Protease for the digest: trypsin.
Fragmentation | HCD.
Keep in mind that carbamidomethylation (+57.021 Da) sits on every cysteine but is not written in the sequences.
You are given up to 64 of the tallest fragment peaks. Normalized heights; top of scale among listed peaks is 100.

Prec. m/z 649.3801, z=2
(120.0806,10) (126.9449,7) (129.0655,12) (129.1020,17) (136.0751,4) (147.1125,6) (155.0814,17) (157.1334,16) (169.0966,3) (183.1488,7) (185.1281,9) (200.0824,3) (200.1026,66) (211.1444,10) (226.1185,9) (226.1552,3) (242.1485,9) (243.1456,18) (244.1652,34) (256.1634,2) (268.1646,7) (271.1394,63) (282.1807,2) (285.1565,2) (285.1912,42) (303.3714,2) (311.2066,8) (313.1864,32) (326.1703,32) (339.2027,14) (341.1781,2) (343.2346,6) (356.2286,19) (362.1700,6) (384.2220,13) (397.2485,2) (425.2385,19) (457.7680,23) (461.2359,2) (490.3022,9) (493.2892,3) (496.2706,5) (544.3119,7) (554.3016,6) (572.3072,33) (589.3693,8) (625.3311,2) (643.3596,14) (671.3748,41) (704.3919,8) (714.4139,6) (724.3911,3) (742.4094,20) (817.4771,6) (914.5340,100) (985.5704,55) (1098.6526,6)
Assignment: AGAIAPLDVFVPK
Probability correct: 0.99
Could also be: n/a
Modifications: none
Cleavages seen: 11 of 12
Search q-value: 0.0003
Neutral mass: 1296.746 Da
What each peak is: imm F at 120.0806; b2 at 129.0655; y1-H2O at 129.1020; y1 at 147.1125; internal AI-CO at 157.1334; internal AP at 169.0966; internal PL-CO at 183.1488; internal AI at 185.1281; b3 at 200.1026; internal PL at 211.1444; y2-H2O at 226.1552; internal GAI at 242.1485; y2 at 244.1652; internal AIA at 256.1634; internal IAP at 282.1807; a4 at 285.1912; b4 at 313.1864; internal PLD at 326.1703; y3 at 343.2346; a5 at 356.2286; internal DVF at 362.1700; b5 at 384.2220; internal PLDV at 425.2385; y8++ at 457.7680; internal DVFV at 461.2359; y4 at 490.3022; y9++ at 493.2892; internal PLDVF at 572.3072; y5 at 589.3693; internal PLDVFV at 671.3748; y6 at 704.3919; y7 at 817.4771; y8 at 914.5340; y9 at 985.5704; y10 at 1098.6526